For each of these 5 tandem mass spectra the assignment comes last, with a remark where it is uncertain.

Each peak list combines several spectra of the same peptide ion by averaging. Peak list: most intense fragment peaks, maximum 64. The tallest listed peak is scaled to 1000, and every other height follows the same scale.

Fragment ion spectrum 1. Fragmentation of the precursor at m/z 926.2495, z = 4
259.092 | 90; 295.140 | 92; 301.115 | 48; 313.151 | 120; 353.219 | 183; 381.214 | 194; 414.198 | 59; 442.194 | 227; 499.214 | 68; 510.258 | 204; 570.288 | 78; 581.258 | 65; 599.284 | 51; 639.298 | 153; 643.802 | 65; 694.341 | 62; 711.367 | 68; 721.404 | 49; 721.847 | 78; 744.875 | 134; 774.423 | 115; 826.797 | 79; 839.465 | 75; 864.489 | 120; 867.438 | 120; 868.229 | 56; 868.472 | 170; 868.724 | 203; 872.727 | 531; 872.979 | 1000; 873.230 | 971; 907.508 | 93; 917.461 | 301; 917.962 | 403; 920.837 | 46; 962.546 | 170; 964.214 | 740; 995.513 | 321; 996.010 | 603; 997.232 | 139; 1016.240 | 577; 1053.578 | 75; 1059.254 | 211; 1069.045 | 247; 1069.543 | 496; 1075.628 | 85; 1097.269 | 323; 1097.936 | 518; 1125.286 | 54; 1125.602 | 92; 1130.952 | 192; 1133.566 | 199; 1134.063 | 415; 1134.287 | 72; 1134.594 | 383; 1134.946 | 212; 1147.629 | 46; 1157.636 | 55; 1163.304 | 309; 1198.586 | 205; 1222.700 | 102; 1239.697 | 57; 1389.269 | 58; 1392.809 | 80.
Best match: DVPTNEGVLGEIALSSLPRIEQIFVNAPAGWRPR
Match confidence: 0.90
Modified residues: none | Chemical formula: C166H265N47O49 | Source protein: Glutamate synthase [NADPH] large chain (gltB, P09831)
Peak assignments:
259.092 | 90 (unassigned); 295.140 | 92 (int(PTN-H2O)); 301.115 | 48 (int(NEG)); 313.151 | 120 (int(PTN)); 353.219 | 183 (unassigned); 381.214 | 194 (unassigned); 414.198 | 59 (unassigned); 442.194 | 227 (int(PTNE)); 499.214 | 68 (int(PTNEG)); 510.258 | 204 (unassigned); 570.288 | 78 (unassigned); 581.258 | 65 (unassigned); 599.284 | 51 (unassigned); 639.298 | 153 (unassigned); 643.802 | 65 (unassigned); 694.341 | 62 (unassigned); 711.367 | 68 (unassigned); 721.404 | 49 (unassigned); 721.847 | 78 (unassigned); 744.875 | 134 (unassigned); 774.423 | 115 (unassigned); 826.797 | 79 (y22+++); 839.465 | 75 (y7); 864.489 | 120 (y23+++); 867.438 | 120 (unassigned); 868.229 | 56 (unassigned); 868.472 | 170 (y15-H2O++); 868.724 | 203 (unassigned); 872.727 | 531 (y32++++); 872.979 | 1000 (y32++++ iso1); 873.230 | 971 (y32++++ iso2); 907.508 | 93 (y24+++); 917.461 | 301 (unassigned); 917.962 | 403 (unassigned); 920.837 | 46 (unassigned); 962.546 | 170 (unassigned); 964.214 | 740 (y26+++); 995.513 | 321 (unassigned); 996.010 | 603 (unassigned); 997.232 | 139 (y27+++); 1016.240 | 577 (y28+++); 1053.578 | 75 (unassigned); 1059.254 | 211 (y29+++); 1069.045 | 247 (unassigned); 1069.543 | 496 (unassigned); 1075.628 | 85 (unassigned); 1097.269 | 323 (y30+++); 1097.936 | 518 (unassigned); 1125.286 | 54 (unassigned); 1125.602 | 92 (unassigned); 1130.952 | 192 (y31+++); 1133.566 | 199 (unassigned); 1134.063 | 415 (unassigned); 1134.287 | 72 (unassigned); 1134.594 | 383 (unassigned); 1134.946 | 212 (unassigned); 1147.629 | 46 (y20++); 1157.636 | 55 (unassigned); 1163.304 | 309 (y32+++); 1198.586 | 205 (unassigned); 1222.700 | 102 (unassigned); 1239.697 | 57 (y22++); 1389.269 | 58 (y25++); 1392.809 | 80 (unassigned).

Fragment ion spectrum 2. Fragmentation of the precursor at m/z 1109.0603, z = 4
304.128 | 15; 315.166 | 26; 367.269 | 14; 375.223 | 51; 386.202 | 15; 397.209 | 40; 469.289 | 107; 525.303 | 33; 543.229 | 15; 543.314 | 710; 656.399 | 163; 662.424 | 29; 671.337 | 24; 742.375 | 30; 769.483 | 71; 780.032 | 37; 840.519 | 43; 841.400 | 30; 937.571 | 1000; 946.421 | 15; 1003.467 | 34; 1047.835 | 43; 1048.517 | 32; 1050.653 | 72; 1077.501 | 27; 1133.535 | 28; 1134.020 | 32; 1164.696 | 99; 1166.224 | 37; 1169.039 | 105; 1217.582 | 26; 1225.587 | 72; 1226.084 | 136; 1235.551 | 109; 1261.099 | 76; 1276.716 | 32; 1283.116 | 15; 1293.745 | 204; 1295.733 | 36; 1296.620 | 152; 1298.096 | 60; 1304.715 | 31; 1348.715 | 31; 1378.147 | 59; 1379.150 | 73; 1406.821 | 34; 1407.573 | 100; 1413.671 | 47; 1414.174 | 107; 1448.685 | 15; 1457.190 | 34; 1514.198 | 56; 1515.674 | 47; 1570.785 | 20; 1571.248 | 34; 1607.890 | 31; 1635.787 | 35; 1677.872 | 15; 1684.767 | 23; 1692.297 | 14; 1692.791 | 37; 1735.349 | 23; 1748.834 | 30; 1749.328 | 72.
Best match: EIFNMSNQRN(deam)GDQREALFNAIAAYASNIENLPALLPAVEK
Match confidence: 0.75
Next best: EIFN(deam)MSNQRNGDQREALFNAIAAYASNIENLPALLPAVEK (confidence 0.10); EIFNMSN(deam)QRNGDQREALFNAIAAYASNIENLPALLPAVEK (confidence 0.10)
Source protein: Flavohemoprotein (hmp, P24232)
Peak assignments for the first candidate:
304.128 | 15 (unassigned); 315.166 | 26 (int(SNI)); 367.269 | 14 (unassigned); 375.223 | 51 (y3); 386.202 | 15 (int(ASNI)); 397.209 | 40 (int(PAVE)); 469.289 | 107 (y9++); 525.303 | 33 (y5-H2O); 543.229 | 15 (unassigned); 543.314 | 710 (y5); 656.399 | 163 (y6); 662.424 | 29 (unassigned); 671.337 | 24 (unassigned); 742.375 | 30 (unassigned); 769.483 | 71 (y7); 780.032 | 37 (unassigned); 840.519 | 43 (y8); 841.400 | 30 (unassigned); 937.571 | 1000 (y9); 946.421 | 15 (b16++); 1003.467 | 34 (unassigned); 1047.835 | 43 (unassigned); 1048.517 | 32 (y38++++); 1050.653 | 72 (y10); 1077.501 | 27 (unassigned); 1133.535 | 28 (b19++); 1134.020 | 32 (b19++ iso1); 1164.696 | 99 (y11); 1166.224 | 37 (b31+++); 1169.039 | 105 (b20++); 1217.582 | 26 (unassigned); 1225.587 | 72 (b21++); 1226.084 | 136 (b21++ iso1); 1235.551 | 109 (b10); 1261.099 | 76 (b22++); 1276.716 | 32 (y12-NH3); 1283.116 | 15 (unassigned); 1293.745 | 204 (y12); 1295.733 | 36 (unassigned); 1296.620 | 152 (b23++); 1298.096 | 60 (unassigned); 1304.715 | 31 (unassigned); 1348.715 | 31 (unassigned); 1378.147 | 59 (b24++); 1379.150 | 73 (unassigned); 1406.821 | 34 (y13); 1407.573 | 100 (unassigned); 1413.671 | 47 (b25++); 1414.174 | 107 (b25++ iso1); 1448.685 | 15 (b26-NH3++); 1457.190 | 34 (b26++); 1514.198 | 56 (b27++); 1515.674 | 47 (unassigned); 1570.785 | 20 (unassigned); 1571.248 | 34 (unassigned); 1607.890 | 31 (y15); 1635.787 | 35 (unassigned); 1677.872 | 15 (unassigned); 1684.767 | 23 (unassigned); 1692.297 | 14 (b30++); 1692.791 | 37 (b30++ iso1); 1735.349 | 23 (unassigned); 1748.834 | 30 (b31++); 1749.328 | 72 (b31++ iso1).

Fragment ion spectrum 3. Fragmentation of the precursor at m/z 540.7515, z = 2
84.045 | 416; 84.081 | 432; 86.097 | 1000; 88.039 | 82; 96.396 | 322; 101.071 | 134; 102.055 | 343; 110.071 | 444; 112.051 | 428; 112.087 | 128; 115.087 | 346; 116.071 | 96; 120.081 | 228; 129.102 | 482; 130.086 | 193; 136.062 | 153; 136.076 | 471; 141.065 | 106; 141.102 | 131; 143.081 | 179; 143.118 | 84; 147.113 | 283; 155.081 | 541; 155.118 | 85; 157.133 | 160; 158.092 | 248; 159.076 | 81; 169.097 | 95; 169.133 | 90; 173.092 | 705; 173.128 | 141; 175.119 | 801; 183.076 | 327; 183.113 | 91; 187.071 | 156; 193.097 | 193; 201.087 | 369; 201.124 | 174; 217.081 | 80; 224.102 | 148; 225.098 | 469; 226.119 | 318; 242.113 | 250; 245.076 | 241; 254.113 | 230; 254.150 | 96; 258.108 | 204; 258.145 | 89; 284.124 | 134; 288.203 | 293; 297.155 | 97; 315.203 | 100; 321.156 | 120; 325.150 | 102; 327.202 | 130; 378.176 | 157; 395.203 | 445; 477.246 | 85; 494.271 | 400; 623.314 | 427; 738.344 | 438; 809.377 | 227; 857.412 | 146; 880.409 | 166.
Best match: EAAAN(deam)EVGYR
Match confidence: 0.99
Modified residues: deamidation on N5 | Chemical formula: C45H69N13O18 | Source protein: Uncharacterized protein YjjI (yjjI, P37342)
Peak assignments:
84.045 | 416 (E-H2O immonium); 84.081 | 432 (unassigned); 86.097 | 1000 (unassigned); 88.039 | 82 (unassigned); 96.396 | 322 (unassigned); 101.071 | 134 (unassigned); 102.055 | 343 (a1); 110.071 | 444 (unassigned); 112.051 | 428 (unassigned); 112.087 | 128 (R-NH3 immonium); 115.087 | 346 (unassigned); 116.071 | 96 (unassigned); 120.081 | 228 (unassigned); 129.102 | 482 (unassigned); 130.086 | 193 (unassigned); 136.062 | 153 (unassigned); 136.076 | 471 (Y immonium); 141.065 | 106 (unassigned); 141.102 | 131 (unassigned); 143.081 | 179 (unassigned); 143.118 | 84 (unassigned); 147.113 | 283 (unassigned); 155.081 | 541 (unassigned); 155.118 | 85 (unassigned); 157.133 | 160 (unassigned); 158.092 | 248 (y1-NH3); 159.076 | 81 (unassigned); 169.097 | 95 (unassigned); 169.133 | 90 (unassigned); 173.092 | 705 (a2); 173.128 | 141 (unassigned); 175.119 | 801 (y1); 183.076 | 327 (b2-H2O); 183.113 | 91 (unassigned); 187.071 | 156 (unassigned); 193.097 | 193 (unassigned); 201.087 | 369 (b2); 201.124 | 174 (unassigned); 217.081 | 80 (unassigned); 224.102 | 148 (unassigned); 225.098 | 469 (unassigned); 226.119 | 318 (unassigned); 242.113 | 250 (unassigned); 245.076 | 241 (unassigned); 254.113 | 230 (b3-H2O); 254.150 | 96 (unassigned); 258.108 | 204 (int(AAN(deam))); 258.145 | 89 (unassigned); 284.124 | 134 (unassigned); 288.203 | 293 (unassigned); 297.155 | 97 (unassigned); 315.203 | 100 (unassigned); 321.156 | 120 (y2-NH3); 325.150 | 102 (b4-H2O); 327.202 | 130 (unassigned); 378.176 | 157 (y3-NH3); 395.203 | 445 (y3); 477.246 | 85 (y4-NH3); 494.271 | 400 (y4); 623.314 | 427 (y5); 738.344 | 438 (y6); 809.377 | 227 (y7); 857.412 | 146 (unassigned); 880.409 | 166 (y8).

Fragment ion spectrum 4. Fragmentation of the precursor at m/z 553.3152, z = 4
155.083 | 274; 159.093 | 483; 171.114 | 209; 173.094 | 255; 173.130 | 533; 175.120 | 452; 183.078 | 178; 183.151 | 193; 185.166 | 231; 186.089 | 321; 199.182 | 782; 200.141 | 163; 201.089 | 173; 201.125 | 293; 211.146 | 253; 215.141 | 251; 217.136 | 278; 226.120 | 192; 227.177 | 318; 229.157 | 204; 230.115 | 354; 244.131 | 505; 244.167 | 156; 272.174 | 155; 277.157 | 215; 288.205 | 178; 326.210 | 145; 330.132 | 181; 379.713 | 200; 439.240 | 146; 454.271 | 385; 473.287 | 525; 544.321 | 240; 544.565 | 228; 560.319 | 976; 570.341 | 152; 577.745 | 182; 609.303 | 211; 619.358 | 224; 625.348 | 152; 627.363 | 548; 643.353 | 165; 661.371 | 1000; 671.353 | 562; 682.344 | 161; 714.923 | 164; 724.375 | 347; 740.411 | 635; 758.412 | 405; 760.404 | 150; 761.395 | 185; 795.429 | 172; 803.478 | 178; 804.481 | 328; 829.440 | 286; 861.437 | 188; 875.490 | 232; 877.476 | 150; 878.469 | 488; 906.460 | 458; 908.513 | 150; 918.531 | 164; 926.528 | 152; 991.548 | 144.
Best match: EAEIKELLKLGDLPTSGQIR
Match confidence: 0.90
Modified residues: none | Chemical formula: C97H168N26O32 | Source protein: DNA-directed RNA polymerase subunit beta (rpoB, P0A8V2)
Peak assignments:
155.083 | 274 (unassigned); 159.093 | 483 (unassigned); 171.114 | 209 (unassigned); 173.094 | 255 (a2); 173.130 | 533 (unassigned); 175.120 | 452 (y1); 183.078 | 178 (b2-H2O); 183.151 | 193 (unassigned); 185.166 | 231 (unassigned); 186.089 | 321 (unassigned); 199.182 | 782 (unassigned); 200.141 | 163 (unassigned); 201.089 | 173 (b2); 201.125 | 293 (unassigned); 211.146 | 253 (unassigned); 215.141 | 251 (unassigned); 217.136 | 278 (unassigned); 226.120 | 192 (unassigned); 227.177 | 318 (unassigned); 229.157 | 204 (unassigned); 230.115 | 354 (unassigned); 244.131 | 505 (unassigned); 244.167 | 156 (unassigned); 272.174 | 155 (unassigned); 277.157 | 215 (b5-H2O++); 288.205 | 178 (y2); 326.210 | 145 (unassigned); 330.132 | 181 (b3); 379.713 | 200 (y7++); 439.240 | 146 (unassigned); 454.271 | 385 (unassigned); 473.287 | 525 (y4); 544.321 | 240 (unassigned); 544.565 | 228 (unassigned); 560.319 | 976 (y5); 570.341 | 152 (unassigned); 577.745 | 182 (unassigned); 609.303 | 211 (unassigned); 619.358 | 224 (unassigned); 625.348 | 152 (unassigned); 627.363 | 548 (unassigned); 643.353 | 165 (y6-H2O); 661.371 | 1000 (y6); 671.353 | 562 (unassigned); 682.344 | 161 (b6-H2O); 714.923 | 164 (unassigned); 724.375 | 347 (unassigned); 740.411 | 635 (y7-H2O); 758.412 | 405 (unassigned); 760.404 | 150 (unassigned); 761.395 | 185 (unassigned); 795.429 | 172 (b7-H2O); 803.478 | 178 (unassigned); 804.481 | 328 (unassigned); 829.440 | 286 (unassigned); 861.437 | 188 (unassigned); 875.490 | 232 (unassigned); 877.476 | 150 (unassigned); 878.469 | 488 (unassigned); 906.460 | 458 (unassigned); 908.513 | 150 (b8-H2O); 918.531 | 164 (unassigned); 926.528 | 152 (b8); 991.548 | 144 (unassigned).

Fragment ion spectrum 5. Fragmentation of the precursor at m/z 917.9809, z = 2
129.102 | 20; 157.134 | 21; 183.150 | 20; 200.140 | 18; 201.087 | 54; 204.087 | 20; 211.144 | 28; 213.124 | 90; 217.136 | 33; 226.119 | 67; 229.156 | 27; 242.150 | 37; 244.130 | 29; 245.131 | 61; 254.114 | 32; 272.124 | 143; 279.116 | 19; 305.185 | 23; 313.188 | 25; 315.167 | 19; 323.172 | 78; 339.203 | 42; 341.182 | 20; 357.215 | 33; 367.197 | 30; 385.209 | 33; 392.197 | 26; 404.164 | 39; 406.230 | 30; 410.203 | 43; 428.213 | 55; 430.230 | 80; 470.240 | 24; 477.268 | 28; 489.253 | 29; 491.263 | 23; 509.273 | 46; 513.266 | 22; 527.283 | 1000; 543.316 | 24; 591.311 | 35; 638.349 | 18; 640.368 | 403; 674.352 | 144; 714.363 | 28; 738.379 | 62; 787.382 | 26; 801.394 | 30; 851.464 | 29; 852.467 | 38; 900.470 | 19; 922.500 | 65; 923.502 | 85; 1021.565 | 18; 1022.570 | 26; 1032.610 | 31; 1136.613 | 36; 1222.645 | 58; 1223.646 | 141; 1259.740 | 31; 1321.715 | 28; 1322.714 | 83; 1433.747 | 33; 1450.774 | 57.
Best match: EAAIQVSN(deam)VAIFNATTGK
Match confidence: 0.99
Modified residues: deamidation on N8 | Chemical formula: C80H131N21O28
Peak assignments:
129.102 | 20 (y1-H2O); 157.134 | 21 (unassigned); 183.150 | 20 (unassigned); 200.140 | 18 (unassigned); 201.087 | 54 (b2); 204.087 | 20 (unassigned); 211.144 | 28 (unassigned); 213.124 | 90 (unassigned); 217.136 | 33 (unassigned); 226.119 | 67 (unassigned); 229.156 | 27 (unassigned); 242.150 | 37 (unassigned); 244.130 | 29 (a3); 245.131 | 61 (unassigned); 254.114 | 32 (b3-H2O); 272.124 | 143 (b3); 279.116 | 19 (unassigned); 305.185 | 23 (y3); 313.188 | 25 (int(AIQ)); 315.167 | 19 (int(QVS)); 323.172 | 78 (unassigned); 339.203 | 42 (unassigned); 341.182 | 20 (unassigned); 357.215 | 33 (a4); 367.197 | 30 (b4-H2O); 385.209 | 33 (b4); 392.197 | 26 (unassigned); 404.164 | 39 (unassigned); 406.230 | 30 (y4); 410.203 | 43 (unassigned); 428.213 | 55 (unassigned); 430.230 | 80 (unassigned); 470.240 | 24 (unassigned); 477.268 | 28 (y5); 489.253 | 29 (unassigned); 491.263 | 23 (unassigned); 509.273 | 46 (unassigned); 513.266 | 22 (b5); 527.283 | 1000 (unassigned); 543.316 | 24 (unassigned); 591.311 | 35 (y6); 638.349 | 18 (unassigned); 640.368 | 403 (unassigned); 674.352 | 144 (unassigned); 714.363 | 28 (unassigned); 738.379 | 62 (y7); 787.382 | 26 (unassigned); 801.394 | 30 (unassigned); 851.464 | 29 (y8); 852.467 | 38 (unassigned); 900.470 | 19 (unassigned); 922.500 | 65 (y9); 923.502 | 85 (unassigned); 1021.565 | 18 (y10); 1022.570 | 26 (unassigned); 1032.610 | 31 (unassigned); 1136.613 | 36 (unassigned); 1222.645 | 58 (unassigned); 1223.646 | 141 (unassigned); 1259.740 | 31 (unassigned); 1321.715 | 28 (unassigned); 1322.714 | 83 (unassigned); 1433.747 | 33 (unassigned); 1450.774 | 57 (unassigned).

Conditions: The biological material was derived from Escherichia coli. Precursors were fragmented using HCD.